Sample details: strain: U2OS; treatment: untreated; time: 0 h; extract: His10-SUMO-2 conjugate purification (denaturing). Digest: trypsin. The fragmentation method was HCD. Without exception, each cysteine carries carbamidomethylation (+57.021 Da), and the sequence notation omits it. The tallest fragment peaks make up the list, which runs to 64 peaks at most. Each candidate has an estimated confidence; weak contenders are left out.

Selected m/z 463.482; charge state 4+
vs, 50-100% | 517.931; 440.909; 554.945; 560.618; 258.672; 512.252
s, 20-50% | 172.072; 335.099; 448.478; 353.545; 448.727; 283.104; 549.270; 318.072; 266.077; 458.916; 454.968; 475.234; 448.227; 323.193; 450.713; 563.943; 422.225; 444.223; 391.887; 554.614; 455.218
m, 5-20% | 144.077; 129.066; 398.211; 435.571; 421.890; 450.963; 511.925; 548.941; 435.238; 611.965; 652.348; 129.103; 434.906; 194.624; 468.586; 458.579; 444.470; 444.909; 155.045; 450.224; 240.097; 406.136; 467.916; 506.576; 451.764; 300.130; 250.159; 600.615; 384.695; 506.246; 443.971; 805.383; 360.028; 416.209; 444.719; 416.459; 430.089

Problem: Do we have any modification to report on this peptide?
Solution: Yep: carbamylation on the N-terminus.

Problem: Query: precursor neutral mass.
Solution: The calculation (m/z − 1.00728) × 4 returns 1849.899 Da.

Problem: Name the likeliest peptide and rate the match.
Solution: [Carbamyl]-QQCAFDRKEEGRRK
Estimated confidence: 99%

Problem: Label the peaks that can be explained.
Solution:
mz,ion
129.103,y1-H2O
144.077,a1
172.072,b1
250.159,y4-NH3 2+
258.672,y4 2+
283.104,b2-NH3
300.130,b2
323.193,y5 2+
353.545,y8 3+
391.887,y9 3+
440.909,y10 3+
451.764,y7 2+
517.931,y12 3+
560.618,y13 3+
652.348,y10-NH3 2+

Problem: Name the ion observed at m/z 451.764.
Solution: The peak at m/z 451.764 comes from y7 2+, that is, the last 7 residues (KEEGRRK), charge 2+.

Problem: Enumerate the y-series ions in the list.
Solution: y4, y5, y7, y8, y9, y10, y12 and y13.

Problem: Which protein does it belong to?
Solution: Protein FAM76B (FAM76B, Q5HYJ3), residues 108 to 121.